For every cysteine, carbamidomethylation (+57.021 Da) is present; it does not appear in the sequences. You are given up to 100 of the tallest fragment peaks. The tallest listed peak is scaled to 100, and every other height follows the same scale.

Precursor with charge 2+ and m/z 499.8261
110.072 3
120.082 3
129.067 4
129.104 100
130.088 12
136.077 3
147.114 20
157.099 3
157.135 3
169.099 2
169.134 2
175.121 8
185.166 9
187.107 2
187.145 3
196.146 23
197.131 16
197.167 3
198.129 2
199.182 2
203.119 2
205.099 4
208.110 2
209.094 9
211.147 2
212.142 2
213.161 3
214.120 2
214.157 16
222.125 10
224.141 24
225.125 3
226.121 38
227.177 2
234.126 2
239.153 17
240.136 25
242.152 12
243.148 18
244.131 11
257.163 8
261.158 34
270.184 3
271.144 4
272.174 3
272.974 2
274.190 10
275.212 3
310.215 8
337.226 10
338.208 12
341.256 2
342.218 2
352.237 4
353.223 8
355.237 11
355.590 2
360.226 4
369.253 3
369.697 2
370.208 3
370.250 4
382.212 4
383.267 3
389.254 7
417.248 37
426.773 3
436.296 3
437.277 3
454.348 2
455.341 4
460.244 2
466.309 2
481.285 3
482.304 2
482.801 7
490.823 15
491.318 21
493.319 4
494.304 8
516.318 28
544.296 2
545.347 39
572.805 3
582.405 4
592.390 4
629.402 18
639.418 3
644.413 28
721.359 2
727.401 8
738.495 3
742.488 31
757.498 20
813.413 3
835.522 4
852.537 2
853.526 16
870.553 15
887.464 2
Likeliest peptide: KQLIVGVNK (confidence 99%)
Modified residues: none
Molecular formula: C45H83N13O12
Monoisotopic mass: 997.6284 Da
Precursor mass error: +9.2 ppm
Precursor neutral mass: 997.638 Da
Fragment ions: 129.104 -> y1-H2O, 130.088 -> y1-NH3, 147.114 -> y1, 239.153 -> b2-H2O, 240.136 -> b2-NH3, 243.148 -> y2-H2O, 244.131 -> y2-NH3, 257.163 -> b2, 261.158 -> y2, 270.184 -> int(IVG), 271.144 -> int(GVN), 342.218 -> y3-H2O, 352.237 -> b3-H2O, 353.223 -> b3-NH3, 355.237 -> int(QLI), 360.226 -> y3, 369.253 -> int(IVGV), 370.250 -> b3, 383.267 -> int(LIVG), 417.248 -> y4, 426.773 -> b8++, 466.309 -> b4-NH3, 490.823 -> prec-H2O++, 491.318 -> prec-NH3++, 516.318 -> y5, 582.405 -> b5, 629.402 -> y6, 639.418 -> b6, 738.495 -> b7, 742.488 -> y7, 852.537 -> b8, 853.526 -> y8-NH3, 870.553 -> y8

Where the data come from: The sample derives from Homo sapiens. Dissociation method: HCD.